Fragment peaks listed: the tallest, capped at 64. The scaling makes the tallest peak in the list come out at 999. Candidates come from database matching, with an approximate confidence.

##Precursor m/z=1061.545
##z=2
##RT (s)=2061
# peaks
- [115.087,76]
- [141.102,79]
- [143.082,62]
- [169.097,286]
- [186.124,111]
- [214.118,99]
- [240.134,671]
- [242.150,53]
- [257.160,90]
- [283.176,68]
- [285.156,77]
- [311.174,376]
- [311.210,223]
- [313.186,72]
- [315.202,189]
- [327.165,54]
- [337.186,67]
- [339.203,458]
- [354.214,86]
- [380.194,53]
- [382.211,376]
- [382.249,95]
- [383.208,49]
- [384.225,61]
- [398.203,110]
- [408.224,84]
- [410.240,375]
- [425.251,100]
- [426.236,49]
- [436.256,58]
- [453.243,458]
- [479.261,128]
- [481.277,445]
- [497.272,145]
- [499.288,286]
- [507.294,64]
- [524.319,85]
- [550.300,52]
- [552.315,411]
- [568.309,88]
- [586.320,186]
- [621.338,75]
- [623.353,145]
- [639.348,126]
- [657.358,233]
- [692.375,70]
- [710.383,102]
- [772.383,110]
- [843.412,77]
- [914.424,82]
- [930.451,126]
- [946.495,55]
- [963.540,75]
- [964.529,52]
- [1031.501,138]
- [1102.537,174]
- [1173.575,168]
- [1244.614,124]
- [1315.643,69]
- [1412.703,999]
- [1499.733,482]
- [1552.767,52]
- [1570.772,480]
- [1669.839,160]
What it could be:
1. AAAPAAVASPAAAATSADASPSPAK 99%
Elemental formula: C90H148N26O33
Calculated monoisotopic mass: 2121.0702 Da
Intensity explained: 86%
Cleavages seen: 19 of 24
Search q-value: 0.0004
Neutral mass: 2121.075 Da
Residues whose order the peaks leave open: S16-A17, P21-S22, P23-K25
Assignments: a2 at 115.087, int AP-28 at 141.102, b2 at 143.082, int AP at 169.097, a3 at 186.124, b3 at 214.118, int AAP at 240.134, int AAV at 242.150, a4 at 283.176, int AAAA at 285.156, b4 at 311.174, int AAVA at 313.186, y3 at 315.202, int ASPA at 327.165, int PAAV at 339.203, a5 at 354.214, b5 at 382.211, y4-18 at 384.225, int PAAVA at 410.240, a6 at 425.251, b6 at 453.243, y5-18 at 481.277, int PAAVAS at 497.272, y5 at 499.288, a7 at 524.319, b7 at 552.315, y6-18 at 568.309, y6 at 586.320, b8 at 623.353, y7-18 at 639.348, y7 at 657.358, b9-18 at 692.375, b9 at 710.383, y8 at 772.383, y10 at 930.451, y11 at 1031.501, y12 at 1102.537, y13 at 1173.575, y14 at 1244.614, y15 at 1315.643, y16 at 1412.703, y17 at 1499.733, y18-18 at 1552.767, y18 at 1570.772, y19 at 1669.839

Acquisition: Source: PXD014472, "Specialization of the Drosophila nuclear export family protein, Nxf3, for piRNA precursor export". The sample originates from Drosophila melanogaster. Experimental condition: strain: w1118; material: ovary; genotype: wild type (control); time: 3-5 days old; treatment: Nxf3 immunoprecipitation; extract: anti-Nxf3 immunoprecipitate, on-bead trypsin digest. Peptides were generated by digestion with trypsin. Peptides were fragmented with HCD and the spectra were recorded on Q Exactive HF.